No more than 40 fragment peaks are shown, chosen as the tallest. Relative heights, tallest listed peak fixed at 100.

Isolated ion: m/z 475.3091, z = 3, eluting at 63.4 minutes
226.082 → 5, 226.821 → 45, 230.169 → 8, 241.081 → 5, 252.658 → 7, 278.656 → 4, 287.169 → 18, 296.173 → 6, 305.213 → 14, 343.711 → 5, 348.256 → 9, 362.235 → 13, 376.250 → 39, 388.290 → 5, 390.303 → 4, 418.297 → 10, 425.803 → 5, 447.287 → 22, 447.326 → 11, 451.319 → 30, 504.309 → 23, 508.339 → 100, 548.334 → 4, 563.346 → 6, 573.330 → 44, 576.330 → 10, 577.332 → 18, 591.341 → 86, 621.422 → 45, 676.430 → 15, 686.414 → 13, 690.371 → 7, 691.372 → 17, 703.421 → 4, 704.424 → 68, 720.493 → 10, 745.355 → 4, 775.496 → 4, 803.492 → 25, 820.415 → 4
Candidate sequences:
1) (tmtpro)-AQSLVLGK(tmtpro) [99%]
Modified residues: a TMTpro tag on the N-terminus and a TMTpro tag on K8; Error: -0.1 ppm; Matched intensity: 69%; Bonds covered: 7 of 7; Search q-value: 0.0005; Protein match: Methylmalonate-semialdehyde dehydrogenase (mmsA, Q6MMT9); Organism: Bdellovibrio bacteriovorus
Peak identities:
451.32  y1+ +K(tmtpro)
508.34  y2+ +G
621.42  y3+ +L
720.49  y4+ +V
376.25  b1+ +(tmtpro)-A
504.31  b2+ +Q
591.34  b3+ +S
704.42  b4+ +L
803.49  b5+ +V
573.33  b3-H2O+
686.41  b4-H2O+
348.26  a1+
563.35  a3+
676.43  a4+
775.50  a5+
305.21  cleaved tag

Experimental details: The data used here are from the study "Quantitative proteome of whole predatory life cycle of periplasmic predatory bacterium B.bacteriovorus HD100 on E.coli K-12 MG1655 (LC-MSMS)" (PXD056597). Source organism: Bdellovibrio bacteriovorus HD100. The proteins underwent trypsin digestion. Acquisition was done on Orbitrap Fusion Lumos.